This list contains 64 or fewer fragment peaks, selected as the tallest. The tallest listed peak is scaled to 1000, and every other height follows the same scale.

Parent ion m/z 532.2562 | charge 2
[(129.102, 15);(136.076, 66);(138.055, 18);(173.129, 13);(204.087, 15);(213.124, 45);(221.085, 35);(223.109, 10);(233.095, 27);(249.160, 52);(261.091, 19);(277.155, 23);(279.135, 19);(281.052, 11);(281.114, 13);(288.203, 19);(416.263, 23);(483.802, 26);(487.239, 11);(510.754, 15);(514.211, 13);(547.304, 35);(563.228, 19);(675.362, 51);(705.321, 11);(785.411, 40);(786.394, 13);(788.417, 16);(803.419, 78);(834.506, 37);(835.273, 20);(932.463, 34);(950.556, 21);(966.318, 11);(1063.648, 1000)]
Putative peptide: MEQQMQRI 0.99
Modifications: none; Molecular formula: C42H74N14O14S2; Theoretical neutral mass: 1062.4950 Da; Bonds covered: 6 of 7; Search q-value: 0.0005; Neutral mass: 1062.498 Da
Peak annotations: 288.20 [y(2)]; 416.26 [y(3)]; 547.30 [y(4)]; 675.36 [y(5)]; 803.42 [y(6)]; 932.46 [y(7)]; 261.09 [b(2)]; 786.39 [y(6)-17]; 233.10 [a(2)]

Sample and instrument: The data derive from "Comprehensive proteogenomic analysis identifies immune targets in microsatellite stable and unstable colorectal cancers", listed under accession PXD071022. Sample organism: Homo sapiens. Experimental condition: material: primary tumor tissue (large intestine); clinical group: mucinous adenocarcinoma; extract: HLA class I peptides (W6/32 immunoprecipitation). No enzymatic digestion preceded the measurement of these peptides. The instrument in this experiment was Orbitrap Ascend.